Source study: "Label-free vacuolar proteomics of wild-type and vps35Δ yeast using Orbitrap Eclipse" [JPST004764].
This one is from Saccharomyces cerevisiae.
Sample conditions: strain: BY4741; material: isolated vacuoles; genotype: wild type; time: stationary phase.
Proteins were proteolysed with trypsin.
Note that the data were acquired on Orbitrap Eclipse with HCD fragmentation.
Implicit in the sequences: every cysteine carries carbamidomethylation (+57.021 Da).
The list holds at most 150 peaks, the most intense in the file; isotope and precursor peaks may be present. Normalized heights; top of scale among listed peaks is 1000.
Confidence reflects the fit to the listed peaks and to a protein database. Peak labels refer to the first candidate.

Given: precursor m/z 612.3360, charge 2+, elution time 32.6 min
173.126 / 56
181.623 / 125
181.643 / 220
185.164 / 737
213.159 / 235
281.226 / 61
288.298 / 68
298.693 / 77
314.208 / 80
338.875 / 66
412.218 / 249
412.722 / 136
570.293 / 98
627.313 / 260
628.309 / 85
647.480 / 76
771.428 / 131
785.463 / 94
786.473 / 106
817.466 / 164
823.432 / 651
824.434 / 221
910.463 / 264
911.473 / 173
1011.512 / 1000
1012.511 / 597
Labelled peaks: 1011.512 y9, 185.164 a2, 823.432 y7, 1012.511 y9 13C, 910.463 y8, 627.313 y5, 412.218 y7^2, 213.159 b2, 824.434 y7 13C, 911.473 y8 13C, 412.722 y7^2 13C, 570.293 y4, 314.208 b3
Assignment: VITSPVGPYYK
Estimated confidence: 99%
Lower-ranked matches: none
Precursor error: -1.9 ppm; Explained intensity: 78%; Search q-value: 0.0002; From protein: Branched-chain-amino-acid aminotransferase, mitochondrial (BAT1, P38891); Location: 183-193; Species: Saccharomyces cerevisiae; Peptide ends: one end was not made by the enzyme; Order taken from the database: V1-I2, P5-V6, P8-K11